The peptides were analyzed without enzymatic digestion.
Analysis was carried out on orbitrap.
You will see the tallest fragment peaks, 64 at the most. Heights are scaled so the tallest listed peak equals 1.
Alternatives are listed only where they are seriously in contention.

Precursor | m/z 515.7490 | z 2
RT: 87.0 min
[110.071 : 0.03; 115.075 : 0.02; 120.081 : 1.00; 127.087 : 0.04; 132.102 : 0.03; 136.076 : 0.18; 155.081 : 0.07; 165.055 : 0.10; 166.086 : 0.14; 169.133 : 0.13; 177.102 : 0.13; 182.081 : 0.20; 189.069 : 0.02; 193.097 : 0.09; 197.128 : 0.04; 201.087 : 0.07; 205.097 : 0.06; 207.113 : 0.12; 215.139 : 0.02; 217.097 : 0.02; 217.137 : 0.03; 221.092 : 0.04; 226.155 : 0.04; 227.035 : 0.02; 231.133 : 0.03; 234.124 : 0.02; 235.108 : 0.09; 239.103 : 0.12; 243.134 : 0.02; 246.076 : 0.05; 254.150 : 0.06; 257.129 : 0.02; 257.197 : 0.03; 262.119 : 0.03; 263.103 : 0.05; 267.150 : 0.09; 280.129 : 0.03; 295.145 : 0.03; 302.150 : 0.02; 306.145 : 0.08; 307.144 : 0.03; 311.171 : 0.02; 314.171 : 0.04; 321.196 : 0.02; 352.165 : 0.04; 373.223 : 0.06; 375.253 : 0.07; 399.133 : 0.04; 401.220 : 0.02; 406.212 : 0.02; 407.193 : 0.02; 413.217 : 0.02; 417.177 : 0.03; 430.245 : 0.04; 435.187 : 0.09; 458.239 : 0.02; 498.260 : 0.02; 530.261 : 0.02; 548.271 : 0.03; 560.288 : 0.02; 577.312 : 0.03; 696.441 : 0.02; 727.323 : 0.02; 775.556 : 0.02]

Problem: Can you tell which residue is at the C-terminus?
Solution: Tyrosine, i.e. Y.

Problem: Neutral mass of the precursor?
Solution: 1029.483 Da, from (m/z − 1.00728) × 2.

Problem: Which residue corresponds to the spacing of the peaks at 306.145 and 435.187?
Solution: The distance between the peaks is 129.042, which fits the residue mass of glutamate (E), 129.043.

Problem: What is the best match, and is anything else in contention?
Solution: SFAEIIMGY
Confidence: near certain
Other contenders: none

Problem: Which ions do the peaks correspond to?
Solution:
182.081  y1
239.103  y2
235.108  b2
306.145  b3
435.187  b4
548.271  b5
221.092  y2-H2O
217.097  b2-H2O
417.177  b4-H2O
530.261  b5-H2O
207.113  a2
407.193  a4
189.069  internal-MG
201.087  internal-AE
215.139  internal-EI-CO
243.134  internal-EI
314.171  internal-AEI
120.081  immonium F
136.076  immonium Y

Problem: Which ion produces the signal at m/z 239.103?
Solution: You are looking at y2 at m/z 239.103, which corresponds to the last 2 residues (GY), charge 1+.

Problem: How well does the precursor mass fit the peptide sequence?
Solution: m/z (calc) = 515.7493; error = -0.7 ppm.